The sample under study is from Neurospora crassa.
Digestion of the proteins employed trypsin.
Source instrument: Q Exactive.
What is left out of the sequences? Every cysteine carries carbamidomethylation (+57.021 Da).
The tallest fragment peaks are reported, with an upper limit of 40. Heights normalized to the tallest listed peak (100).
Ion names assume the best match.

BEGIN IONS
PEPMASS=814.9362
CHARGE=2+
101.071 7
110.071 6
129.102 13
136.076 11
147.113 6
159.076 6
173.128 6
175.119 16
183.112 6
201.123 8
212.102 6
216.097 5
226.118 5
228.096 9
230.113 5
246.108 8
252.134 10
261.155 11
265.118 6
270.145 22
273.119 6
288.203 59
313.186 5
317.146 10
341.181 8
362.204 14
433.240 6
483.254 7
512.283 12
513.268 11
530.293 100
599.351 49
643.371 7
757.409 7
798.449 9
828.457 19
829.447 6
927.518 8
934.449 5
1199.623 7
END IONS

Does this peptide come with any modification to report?
No reportable modification.

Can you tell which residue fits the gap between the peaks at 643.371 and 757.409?
The difference is 114.038, which corresponds to asparagine (N), residue mass 114.043.

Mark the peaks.
147.113,y1 +K
261.155,y2 +N
362.204,y3 +T
433.240,y4 +A
530.293,y5 +P
643.371,y6 +I
757.409,y7 +N
828.457,y8 +A
927.518,y9 +V
1199.623,y12 +GSQ
201.123,b2 +LS
129.102,y1-H2O
512.283,y5-H2O
513.268,y5-NH3
183.112,b2-H2O
270.145,b3-H2O
341.181,b4-H2O
173.128,a2
159.076,SA internal
212.102,SAA-H2O internal
216.097,SQ internal
228.096,SSA-H2O internal
230.113,SAA internal
246.108,SSA internal
273.119,GSQ internal
317.146,SSAA internal
101.071,imm Q

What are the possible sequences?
{"LSSAAGSQVANIPATNK": "99%"}

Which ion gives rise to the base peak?
What appears at m/z 530.293 is y5, namely the last 5 residues (PATNK), charge 1+.

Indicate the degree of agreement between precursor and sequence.
The mass error is +3.0 ppm, as the calculated m/z is 814.9338.